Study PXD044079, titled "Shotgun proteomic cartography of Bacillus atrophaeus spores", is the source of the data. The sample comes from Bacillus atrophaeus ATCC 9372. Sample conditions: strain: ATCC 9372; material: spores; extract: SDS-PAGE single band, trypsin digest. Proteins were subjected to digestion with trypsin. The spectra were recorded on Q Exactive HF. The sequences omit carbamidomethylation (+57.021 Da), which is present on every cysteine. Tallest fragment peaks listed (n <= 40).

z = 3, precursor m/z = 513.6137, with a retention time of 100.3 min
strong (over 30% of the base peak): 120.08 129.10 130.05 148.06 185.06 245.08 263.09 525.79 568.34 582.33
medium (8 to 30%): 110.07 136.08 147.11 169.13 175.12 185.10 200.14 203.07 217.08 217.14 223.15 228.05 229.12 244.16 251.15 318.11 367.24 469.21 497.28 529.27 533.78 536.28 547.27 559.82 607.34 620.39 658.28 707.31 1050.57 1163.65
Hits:
  KIQIHLMEGLIDE | firm
Modified residues: none; Chemical formula: C68H115N17O21S; Theoretical neutral mass: 1537.8174 Da; Precursor mass error: +1.2 ppm; Matched intensity: 56%; Bond coverage: 7 of 12; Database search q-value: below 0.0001; Protein's organism: Bacillus atrophaeus; Precursor neutral mass: 1537.819 Da; Stretches of unproven order: K1-H5, M7-E8
Assignments: 110.07 immonium H, 130.05 y1-H2O, 148.06 y1, 223.15 int. IH-CO, 229.12 int. ID, 245.08 y2-H2O, 251.15 int. IH, 263.09 y2, 318.11 int. MEG, 367.24 b6^2, 497.28 b8^2, 525.79 b9^2, 582.33 b10^2, 620.39 b5, 1050.57 b9, 1163.65 b10